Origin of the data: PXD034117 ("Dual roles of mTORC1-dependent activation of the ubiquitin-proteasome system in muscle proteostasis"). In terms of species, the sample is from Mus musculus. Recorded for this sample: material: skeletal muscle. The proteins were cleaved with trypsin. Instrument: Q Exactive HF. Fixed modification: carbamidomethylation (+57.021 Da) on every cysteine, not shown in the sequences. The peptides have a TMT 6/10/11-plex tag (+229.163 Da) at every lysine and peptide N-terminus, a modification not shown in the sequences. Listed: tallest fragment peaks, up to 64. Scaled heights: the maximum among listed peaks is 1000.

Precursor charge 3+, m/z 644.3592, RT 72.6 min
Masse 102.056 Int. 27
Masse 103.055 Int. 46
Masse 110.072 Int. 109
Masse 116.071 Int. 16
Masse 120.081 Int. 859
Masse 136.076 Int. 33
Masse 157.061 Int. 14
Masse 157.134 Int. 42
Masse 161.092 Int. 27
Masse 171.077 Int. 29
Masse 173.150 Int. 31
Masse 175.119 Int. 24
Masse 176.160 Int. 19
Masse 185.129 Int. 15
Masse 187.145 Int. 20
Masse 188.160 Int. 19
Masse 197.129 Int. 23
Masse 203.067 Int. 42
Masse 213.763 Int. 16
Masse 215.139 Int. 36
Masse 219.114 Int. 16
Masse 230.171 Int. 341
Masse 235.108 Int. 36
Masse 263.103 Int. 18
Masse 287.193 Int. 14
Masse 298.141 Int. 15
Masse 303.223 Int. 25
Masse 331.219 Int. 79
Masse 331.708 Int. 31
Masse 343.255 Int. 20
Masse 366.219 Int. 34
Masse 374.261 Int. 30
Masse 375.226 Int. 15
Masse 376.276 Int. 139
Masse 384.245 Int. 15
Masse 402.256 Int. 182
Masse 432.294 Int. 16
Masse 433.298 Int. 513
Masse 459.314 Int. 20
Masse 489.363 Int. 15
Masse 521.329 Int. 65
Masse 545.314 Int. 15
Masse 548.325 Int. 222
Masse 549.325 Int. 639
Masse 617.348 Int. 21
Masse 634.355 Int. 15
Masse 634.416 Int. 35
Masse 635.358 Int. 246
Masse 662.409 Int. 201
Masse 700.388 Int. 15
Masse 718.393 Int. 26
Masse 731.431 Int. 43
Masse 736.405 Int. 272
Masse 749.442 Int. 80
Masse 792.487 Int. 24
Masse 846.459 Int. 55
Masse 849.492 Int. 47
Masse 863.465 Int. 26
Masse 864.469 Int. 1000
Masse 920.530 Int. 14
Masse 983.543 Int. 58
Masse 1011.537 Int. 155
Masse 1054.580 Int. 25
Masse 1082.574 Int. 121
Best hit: TAFISDFAITSDGK (near certain, 99%)
Modified residues: only the fixed ones; Monoisotopic mass: 1930.0453 Da; Explained intensity: 89%; Bond coverage: 13 of 13; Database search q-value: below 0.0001; Protein match: Inter-alpha-trypsin inhibitor heavy chain H1 (Itih1, Q61702); Organism: Mus musculus
Peak identities:
376.28  y1
433.30  y2
548.33  y3
635.36  y4
736.41  y5
849.49  y6
920.53  y7
331.22  b1
402.26  b2
549.33  b3
662.41  b4
749.44  b5
864.47  b6
1011.54  b7
1082.57  b8
617.35  y4-H2O
718.39  y5-H2O
384.25  b2-H2O
731.43  b5-H2O
846.46  b6-H2O
303.22  a1
374.26  a2
521.33  a3
634.42  a4
983.54  a7
1054.58  a8
157.13  internal AI-CO
185.13  internal AI
187.15  internal IT-CO
197.13  internal IT-H2O
203.07  internal SD
215.14  internal IT
219.11  internal AF
235.11  internal DF-CO
263.10  internal DF
120.08  immonium F
230.17  whole tag